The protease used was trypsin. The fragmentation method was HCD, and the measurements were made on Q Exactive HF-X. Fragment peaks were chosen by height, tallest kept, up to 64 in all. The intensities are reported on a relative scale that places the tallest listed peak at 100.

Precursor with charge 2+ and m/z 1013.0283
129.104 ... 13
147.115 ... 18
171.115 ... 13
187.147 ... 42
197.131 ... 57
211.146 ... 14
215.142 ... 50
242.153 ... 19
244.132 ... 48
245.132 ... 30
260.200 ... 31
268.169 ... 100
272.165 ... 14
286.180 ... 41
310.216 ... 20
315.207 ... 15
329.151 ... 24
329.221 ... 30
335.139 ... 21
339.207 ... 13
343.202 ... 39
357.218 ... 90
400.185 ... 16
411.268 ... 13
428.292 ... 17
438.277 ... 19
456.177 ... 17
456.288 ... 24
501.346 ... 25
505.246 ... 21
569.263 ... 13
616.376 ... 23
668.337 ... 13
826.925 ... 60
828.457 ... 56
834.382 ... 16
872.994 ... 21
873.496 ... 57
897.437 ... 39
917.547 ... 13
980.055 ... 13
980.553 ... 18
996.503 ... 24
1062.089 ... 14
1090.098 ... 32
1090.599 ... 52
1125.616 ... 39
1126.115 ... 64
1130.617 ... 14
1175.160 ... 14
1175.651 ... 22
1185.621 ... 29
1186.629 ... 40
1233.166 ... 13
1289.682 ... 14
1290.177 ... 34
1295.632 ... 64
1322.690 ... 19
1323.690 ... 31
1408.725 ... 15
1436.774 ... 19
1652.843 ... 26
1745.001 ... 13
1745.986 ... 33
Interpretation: TLGTPFIGNQVSYNMLNR
Estimated probability: 0.90
Modifications: none | Theoretical neutral mass: 2024.0149 Da | Error: +13.4 ppm | Share of listed intensity explained: 21% | Backbone bonds with an ion: 7 of 17 | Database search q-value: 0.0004 | Observed mass: 2024.042 Da | Cleavage: one end was not made by the enzyme | Stretches of unproven order: T1-L2, P5-F6, G8-Q10, S12-R18
Matched peaks: 187.147 a2, 197.131 b2-H2O, 215.142 b2, 272.165 b3, 826.925 y14²⁺, 897.437 y7, 996.503 y8, 1295.632 y11, 1408.725 y12, 1652.843 y14